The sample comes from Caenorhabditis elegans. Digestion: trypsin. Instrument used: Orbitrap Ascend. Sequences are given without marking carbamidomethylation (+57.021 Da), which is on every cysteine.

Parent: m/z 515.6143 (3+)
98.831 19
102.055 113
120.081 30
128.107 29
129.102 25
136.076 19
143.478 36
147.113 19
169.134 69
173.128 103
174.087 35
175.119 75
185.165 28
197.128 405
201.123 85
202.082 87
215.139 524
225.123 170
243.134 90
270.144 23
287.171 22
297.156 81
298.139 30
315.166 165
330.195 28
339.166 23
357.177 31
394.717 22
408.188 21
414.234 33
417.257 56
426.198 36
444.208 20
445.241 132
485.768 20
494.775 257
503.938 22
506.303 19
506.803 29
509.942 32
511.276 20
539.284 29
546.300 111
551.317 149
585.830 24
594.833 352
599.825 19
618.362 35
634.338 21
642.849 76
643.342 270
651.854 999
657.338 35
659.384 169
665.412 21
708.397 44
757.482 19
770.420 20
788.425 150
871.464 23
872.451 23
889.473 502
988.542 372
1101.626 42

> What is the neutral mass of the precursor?
1543.821 Da, obtained as 3 × (m/z − 1.00728).

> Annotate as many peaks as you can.
y1 (175.119) | y3 (417.257) | y4 (546.300) | y5 (659.384) | y5^2+ (330.195) | y6 (788.425) | y6^2+ (394.717) | y7 (889.473) | y7^2+ (445.241) | y8 (988.542) | y8^2+ (494.775) | y9 (1101.626) | y9^2+ (551.317) | y10^2+ (594.833) | y11^2+ (651.854) | y12^2+ (708.397) | b2 (243.134) | b3 (357.177) | b4 (444.208) | y6-H2O (770.420) | y7-H2O (871.464) | y7-NH3 (872.451) | y8-H2O^2+ (485.768) | y10-H2O^2+ (585.830) | y11-H2O^2+ (642.849) | y11-NH3^2+ (643.342) | b2-H2O (225.123) | b3-H2O (339.166) | b4-H2O (426.198) | b5-H2O (539.284) | a1 (102.055) | a2 (215.139) | precursor-NH3^3+ (509.942) | internal-SI-CO (173.128) | internal-NS-CO (174.087) | internal-SI (201.123) | internal-NS (202.082) | internal-LNS-H2O (297.156) | internal-LNS (315.166) | internal-NSIV (414.234)

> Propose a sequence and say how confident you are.
1) (+42.01)-SLNSIVTELENKR	0.85

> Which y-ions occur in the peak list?
y1, y3, y4, y5, y6, y7, y8, y9, y10, y11 and y12.

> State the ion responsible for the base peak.
The ion at m/z 651.854 is y11^2+, corresponding to the last 11 residues (NSIVTELENKR), charge 2+.

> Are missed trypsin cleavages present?
1 missed, following K12.